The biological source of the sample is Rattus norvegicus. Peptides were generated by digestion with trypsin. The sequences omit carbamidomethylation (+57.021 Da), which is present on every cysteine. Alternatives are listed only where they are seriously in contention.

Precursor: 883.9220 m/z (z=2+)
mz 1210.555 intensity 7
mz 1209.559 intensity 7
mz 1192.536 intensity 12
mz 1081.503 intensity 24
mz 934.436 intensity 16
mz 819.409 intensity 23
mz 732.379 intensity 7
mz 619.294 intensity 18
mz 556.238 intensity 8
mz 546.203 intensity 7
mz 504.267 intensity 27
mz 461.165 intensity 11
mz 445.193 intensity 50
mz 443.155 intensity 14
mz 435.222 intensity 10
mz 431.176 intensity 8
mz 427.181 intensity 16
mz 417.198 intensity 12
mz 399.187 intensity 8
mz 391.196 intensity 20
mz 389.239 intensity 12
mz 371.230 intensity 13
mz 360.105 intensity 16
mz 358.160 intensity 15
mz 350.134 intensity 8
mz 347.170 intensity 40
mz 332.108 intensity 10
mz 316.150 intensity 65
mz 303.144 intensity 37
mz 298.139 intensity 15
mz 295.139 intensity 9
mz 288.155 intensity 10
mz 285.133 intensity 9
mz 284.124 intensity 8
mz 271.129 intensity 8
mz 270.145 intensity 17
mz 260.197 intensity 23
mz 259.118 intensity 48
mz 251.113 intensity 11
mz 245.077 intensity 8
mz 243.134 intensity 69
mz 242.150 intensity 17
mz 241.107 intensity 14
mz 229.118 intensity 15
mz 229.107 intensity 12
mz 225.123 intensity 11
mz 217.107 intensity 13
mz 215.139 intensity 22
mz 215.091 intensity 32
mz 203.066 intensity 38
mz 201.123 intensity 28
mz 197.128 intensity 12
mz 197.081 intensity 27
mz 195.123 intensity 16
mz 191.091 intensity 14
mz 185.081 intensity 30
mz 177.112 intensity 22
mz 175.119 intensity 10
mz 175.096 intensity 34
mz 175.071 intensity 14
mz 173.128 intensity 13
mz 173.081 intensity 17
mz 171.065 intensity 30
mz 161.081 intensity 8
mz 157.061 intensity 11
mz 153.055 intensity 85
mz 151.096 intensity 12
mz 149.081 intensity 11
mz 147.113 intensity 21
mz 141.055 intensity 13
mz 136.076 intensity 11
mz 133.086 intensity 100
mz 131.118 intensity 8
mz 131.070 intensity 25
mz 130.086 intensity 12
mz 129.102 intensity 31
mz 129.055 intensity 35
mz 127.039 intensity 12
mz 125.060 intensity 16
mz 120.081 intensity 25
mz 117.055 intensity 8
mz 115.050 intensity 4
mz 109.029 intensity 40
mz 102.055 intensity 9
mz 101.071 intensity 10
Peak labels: 147.113 is y_1 +K; 260.197 is y_2 +L; 389.239 is y_3 +E; 504.267 is y_4 +D; 619.294 is y_5 +D; 732.379 is y_6 +L; 819.409 is y_7 +S; 934.436 is y_8 +D; 1081.503 is y_9 +F; 1209.559 is y_10 +Q; 203.066 is b_2 +SD; 316.150 is b_3 +L; 445.193 is b_4 +E; 129.102 is y_1-18; 130.086 is y_1-17; 371.230 is y_3-18; 1192.536 is y_10-17; 298.139 is b_3-18; 427.181 is b_4-18; 175.071 is a_2; 288.155 is a_3; 417.198 is a_4; 350.134 is internal FDS; 358.160 is internal DLE; 360.105 is internal DDE; 431.176 is internal DSLD; 101.071 is Q immonium; 102.055 is E immonium; 120.081 is F immonium; 1210.555 is y_10 isotope
Ranking:
- SDLEIQFDSLDDELK, almost certain, 99%
Mods: none; Elemental formula: C76H119N17O31; Precursor error: +2.1 ppm; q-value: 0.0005; Residues the ladder does not order: S1-D2